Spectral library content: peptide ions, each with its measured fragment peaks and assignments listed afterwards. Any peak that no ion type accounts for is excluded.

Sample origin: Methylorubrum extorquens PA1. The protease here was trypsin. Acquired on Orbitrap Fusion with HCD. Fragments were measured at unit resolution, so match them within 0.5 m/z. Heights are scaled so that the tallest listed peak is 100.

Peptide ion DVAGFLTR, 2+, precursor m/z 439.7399
* 120.2 -> 12 <imm F>
* 158.1 -> 4 <y1-NH3>
* 175.1 -> 10 <y1>
* 187.1 -> 100 <a2>
* 215.1 -> 25 <b2>
* 268.2 -> 4 <b3-H2O>
* 276.2 -> 9 <y2>
* 286.1 -> 4 <b3>
* 389.2 -> 11 <y3>
* 536.4 -> 6 <y4>
* 593.4 -> 35 <y5>
* 594.5 -> 7 <y5 isotope>
* 647.4 -> 3 <y6-NH3>
* 664.4 -> 69 <y6>
* 665.4 -> 19 <y6 isotope>
* 686.4 -> 3 <b7-H2O>
Confidence in the match: 99%

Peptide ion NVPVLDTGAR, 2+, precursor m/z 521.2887
* 175.2 -> 2 <y1>
* 186.1 -> 87 <a2>
* 197.1 -> 33 <b2-NH3>
* 214.1 -> 15 <b2>
* 311.2 -> 3 <b3>
* 404.2 -> 22 <y4>
* 414.8 -> 100 <y8++>
* 632.4 -> 65 <y6>
* 633.4 -> 12 <y6 isotope>
* 731.6 -> 14 <y7>
* 732.5 -> 2 <y7 isotope>
* 828.5 -> 72 <y8>
* 829.5 -> 19 <y8 isotope>
Confidence in the match: 99%

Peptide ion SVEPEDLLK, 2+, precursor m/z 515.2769
* 129.2 -> 4 <y1-H2O>
* 147.1 -> 7 <y1>
* 159.1 -> 100 <a2>
* 187.1 -> 44 <b2>
* 260.2 -> 10 <y2>
* 316.1 -> 4 <b3>
* 373.3 -> 6 <y3>
* 488.3 -> 9 <y4>
* 617.5 -> 5 <y5>
* 714.5 -> 43 <y6>
* 715.4 -> 12 <y6 isotope>
* 825.5 -> 19 <y7-H2O>
* 843.5 -> 17 <y7>
* 844.5 -> 5 <y7 isotope>
Confidence in the match: 99%

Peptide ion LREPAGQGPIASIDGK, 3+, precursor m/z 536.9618
* 129.2 -> 18 <y1-H2O>
* 204.2 -> 39 <y2>
* 270.2 -> 18 <b2>
* 312.9 -> 22 <b6++>
* 319.1 -> 23 <y3>
* 396.4 -> 37 <b8-H2O++>
* 400.6 -> 72 <y8++>
* 405.1 -> 15 <b8++>
* 432.2 -> 17 <y4>
* 453.8 -> 21 <b9++>
* 510.3 -> 13 <b10++>
* 519.3 -> 40 <y5>
* 530.9 -> 39 <prec-H2O+++>
* 567.4 -> 24 <b5>
* 590.4 -> 100 <y6>
* 591.4 -> 23 <y6 isotope>
* 624.4 -> 31 <b6>
* 703.4 -> 33 <y7 or b14++>
* 752.5 -> 54 <b7>
* 753.4 -> 16 <b7 isotope>
* 800.6 -> 40 <y8>
* 801.5 -> 19 <y8 isotope>
* 857.5 -> 27 <y9>
* 858.6 -> 12 <y9 isotope>
Confidence in the match: 99%